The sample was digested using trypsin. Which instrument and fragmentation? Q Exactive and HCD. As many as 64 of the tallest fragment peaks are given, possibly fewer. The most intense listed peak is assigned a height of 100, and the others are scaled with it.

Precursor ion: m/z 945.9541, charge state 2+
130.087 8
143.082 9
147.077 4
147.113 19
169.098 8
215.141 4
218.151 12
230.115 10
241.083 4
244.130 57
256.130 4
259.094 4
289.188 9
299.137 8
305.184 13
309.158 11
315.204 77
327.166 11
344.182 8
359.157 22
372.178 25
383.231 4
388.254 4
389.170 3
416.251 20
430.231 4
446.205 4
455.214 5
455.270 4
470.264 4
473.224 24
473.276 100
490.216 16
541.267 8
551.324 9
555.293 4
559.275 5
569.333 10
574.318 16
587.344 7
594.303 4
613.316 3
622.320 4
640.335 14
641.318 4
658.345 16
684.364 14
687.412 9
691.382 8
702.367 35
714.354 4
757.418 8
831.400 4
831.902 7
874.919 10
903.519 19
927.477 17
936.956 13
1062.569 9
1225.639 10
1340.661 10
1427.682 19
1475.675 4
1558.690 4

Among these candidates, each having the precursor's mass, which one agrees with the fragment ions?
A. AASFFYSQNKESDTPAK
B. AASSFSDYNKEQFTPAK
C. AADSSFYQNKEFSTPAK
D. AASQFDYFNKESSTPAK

B (AASSFSDYNKEQFTPAK).

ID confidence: 99%
Annotation: 130.09 [y1-NH3], 143.08 [b2], 147.11 [y1], 218.15 [y2], 230.12 [b3], 299.14 [b4-H2O], 315.20 [y3], 416.25 [y4], 446.21 [b5-H2O], 613.32 [y10 2+], 691.38 [y6], 714.35 [y12 2+], 831.40 [y14 2+], 831.90 [y14 2+ isotope], 874.92 [y15 2+], 936.96 [prec-H2O 2+], 1062.57 [y9], 1225.64 [y10], 1340.66 [y11], 1427.68 [y12], 1475.68 [b13], 1558.69 [b14-H2O]